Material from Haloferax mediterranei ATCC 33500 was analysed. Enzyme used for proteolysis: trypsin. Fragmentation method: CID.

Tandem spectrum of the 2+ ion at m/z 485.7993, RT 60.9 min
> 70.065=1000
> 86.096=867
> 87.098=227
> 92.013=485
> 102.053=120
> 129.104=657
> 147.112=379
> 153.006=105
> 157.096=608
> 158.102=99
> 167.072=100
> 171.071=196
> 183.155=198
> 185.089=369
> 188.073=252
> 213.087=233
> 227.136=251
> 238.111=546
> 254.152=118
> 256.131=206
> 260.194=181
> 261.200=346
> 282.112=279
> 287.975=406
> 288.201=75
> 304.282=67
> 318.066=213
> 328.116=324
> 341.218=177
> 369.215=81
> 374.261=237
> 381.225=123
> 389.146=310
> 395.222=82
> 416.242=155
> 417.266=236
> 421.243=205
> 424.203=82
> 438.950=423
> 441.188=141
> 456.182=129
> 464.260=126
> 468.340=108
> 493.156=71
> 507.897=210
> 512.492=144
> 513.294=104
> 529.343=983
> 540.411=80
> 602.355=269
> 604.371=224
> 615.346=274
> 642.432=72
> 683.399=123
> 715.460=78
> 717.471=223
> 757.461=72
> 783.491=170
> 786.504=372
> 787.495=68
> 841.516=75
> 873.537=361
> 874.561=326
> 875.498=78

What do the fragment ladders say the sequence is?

Charge 2+ and m/z 485.7993 put the neutral mass of the precursor at 969.584 Da.

With water plus a proton (19.018) as the starting point, the y ladder from the C-terminus reads:
y1 147.112: +128.094 = K
y2 260.194: +113.082 = L/I
y(n) 715.460: +455.266 = a stretch of undetermined residues
y(n) 786.504: +71.044 = A
y(n) 873.537: +87.033 = S
Subtract the last y ion from the whole peptide (MH+): 97.05 = P

Beginning at a proton (1.007), read the b ions from the N-terminus:
b2 185.089: +184.082 = a gap (could be P + S, in either order)
b3 256.131: +71.042 = A
b4 369.215: +113.084 = L/I

Across the two ladders, b 369.215 to the complement of y 260.194: 342.19 = a gap (could be R + W, in either order)

Partial sequence: PSAL[342.19]LK. Leu and Ile weigh the same, so both are written L.

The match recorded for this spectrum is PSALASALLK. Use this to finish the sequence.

ASAL weighs 342.190, for the gap of 342.19.
The peptide's calculated mass is 969.586 Da.

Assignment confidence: near certain, 99%
Identified fragments: 70.065 [P immonium], 86.096 [L/I immonium], 147.112 [y1], 157.096 [a2], 185.089 [b2], 256.131 [b3], 260.194 [y2], 341.218 [a4], 369.215 [b4], 715.460 [y7], 786.504 [y8], 873.537 [y9]